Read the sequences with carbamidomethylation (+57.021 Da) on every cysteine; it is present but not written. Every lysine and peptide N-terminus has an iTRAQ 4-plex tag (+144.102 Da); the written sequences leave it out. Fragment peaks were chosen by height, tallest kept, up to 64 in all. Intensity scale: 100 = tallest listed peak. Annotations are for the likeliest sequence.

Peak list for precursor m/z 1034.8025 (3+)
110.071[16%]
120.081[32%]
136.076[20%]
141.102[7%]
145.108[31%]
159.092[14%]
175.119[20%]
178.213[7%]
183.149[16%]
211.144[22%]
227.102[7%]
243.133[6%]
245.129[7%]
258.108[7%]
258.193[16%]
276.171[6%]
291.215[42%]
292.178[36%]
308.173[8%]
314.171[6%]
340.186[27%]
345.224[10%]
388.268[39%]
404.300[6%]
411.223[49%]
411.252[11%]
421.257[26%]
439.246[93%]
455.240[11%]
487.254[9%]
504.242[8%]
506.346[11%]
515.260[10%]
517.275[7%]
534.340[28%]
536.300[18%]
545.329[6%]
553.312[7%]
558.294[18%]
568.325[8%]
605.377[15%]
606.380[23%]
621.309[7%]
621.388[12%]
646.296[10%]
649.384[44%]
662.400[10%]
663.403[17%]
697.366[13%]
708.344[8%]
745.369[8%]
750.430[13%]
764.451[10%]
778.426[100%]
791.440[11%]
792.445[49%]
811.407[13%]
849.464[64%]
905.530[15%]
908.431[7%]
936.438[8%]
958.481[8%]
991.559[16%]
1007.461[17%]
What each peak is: 291.215 is y1 +K; 388.268 is y2 +P; 308.173 is b1 +Y; 455.240 is b2 +F; 568.325 is b3 +L; 697.366 is b4 +E; 811.407 is b5 +N; 958.481 is b6 +F; 120.081 is Imm-F; 136.076 is Imm-Y; 159.092 is Imm-W; 145.108 is intact tag
Sequences that fit:
1) YFLENFSTFQDETADDWAENM[+15.9949]PK, 0.90
Modifications: oxidation on M21
Calculated monoisotopic mass: 3101.3844 Da
Intensity explained: 20%
Protein: EF-hand calcium-binding domain-containing protein 6 (Efcab6, Q6P1E8)
Location: 1146-1168
Taxon: Mus musculus
Observed mass: 3101.386 Da
Order not fixed by the main ion series: S7-M21

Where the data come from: The sample analysed here came from Mus musculus. Sample conditions: material: sperm; itraq mix: Cmtm4 knockout and wild type. Cleaved with trypsin. The instrument used was Q Exactive.